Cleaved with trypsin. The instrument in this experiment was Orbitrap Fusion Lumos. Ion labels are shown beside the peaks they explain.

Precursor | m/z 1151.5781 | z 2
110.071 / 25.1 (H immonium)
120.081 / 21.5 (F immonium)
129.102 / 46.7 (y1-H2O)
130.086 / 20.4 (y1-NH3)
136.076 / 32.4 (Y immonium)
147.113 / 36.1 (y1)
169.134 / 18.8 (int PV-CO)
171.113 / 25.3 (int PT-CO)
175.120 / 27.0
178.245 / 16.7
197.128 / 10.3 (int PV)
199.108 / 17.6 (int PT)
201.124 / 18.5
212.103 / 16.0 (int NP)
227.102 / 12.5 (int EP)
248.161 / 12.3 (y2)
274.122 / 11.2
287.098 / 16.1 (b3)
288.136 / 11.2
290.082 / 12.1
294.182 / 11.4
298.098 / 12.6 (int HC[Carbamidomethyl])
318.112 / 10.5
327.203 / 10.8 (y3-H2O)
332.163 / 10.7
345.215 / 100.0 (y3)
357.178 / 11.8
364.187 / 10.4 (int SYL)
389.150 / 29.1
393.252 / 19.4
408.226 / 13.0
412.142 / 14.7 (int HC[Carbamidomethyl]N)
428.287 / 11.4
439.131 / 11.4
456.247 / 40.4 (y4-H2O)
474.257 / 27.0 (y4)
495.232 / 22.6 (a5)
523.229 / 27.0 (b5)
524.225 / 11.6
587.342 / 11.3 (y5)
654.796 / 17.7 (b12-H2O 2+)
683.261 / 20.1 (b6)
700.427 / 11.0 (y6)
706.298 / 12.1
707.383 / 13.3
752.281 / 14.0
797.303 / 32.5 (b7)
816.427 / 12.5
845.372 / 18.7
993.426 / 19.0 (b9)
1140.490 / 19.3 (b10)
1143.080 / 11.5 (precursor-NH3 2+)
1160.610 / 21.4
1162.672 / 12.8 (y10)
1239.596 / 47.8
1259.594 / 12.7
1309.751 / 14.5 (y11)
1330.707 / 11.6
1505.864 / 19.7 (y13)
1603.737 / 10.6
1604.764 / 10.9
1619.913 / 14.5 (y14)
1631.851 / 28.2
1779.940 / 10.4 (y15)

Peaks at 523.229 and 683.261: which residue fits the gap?
The spacing of 160.032 matches cysteine (C) with carbamidomethylation, whose residue mass is 160.031.

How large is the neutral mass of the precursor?
Taking the proton mass 1.00728 off the m/z and then multiplying by 2 gives 2301.142 Da.

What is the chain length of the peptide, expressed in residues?
20 residues long.

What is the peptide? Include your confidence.
GNDVHC[Carbamidomethyl]NPVFVSYLLIEPTK (confidence 0.99)

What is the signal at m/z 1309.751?
Assignment for m/z 1309.751: y11, i.e. the last 11 residues (FVSYLLIEPTK), charge 1+.

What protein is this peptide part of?
Peptidase M24 (CUC04_08080, A0A2G9II95), residues 210 to 229 (not unique: other genes encoding it, 7).

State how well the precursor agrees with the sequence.
m/z (calc) = 1151.5805; error = -2.0 ppm.

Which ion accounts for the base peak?
For m/z 345.215, the assignment is y3: the last 3 residues (PTK), charge 1+.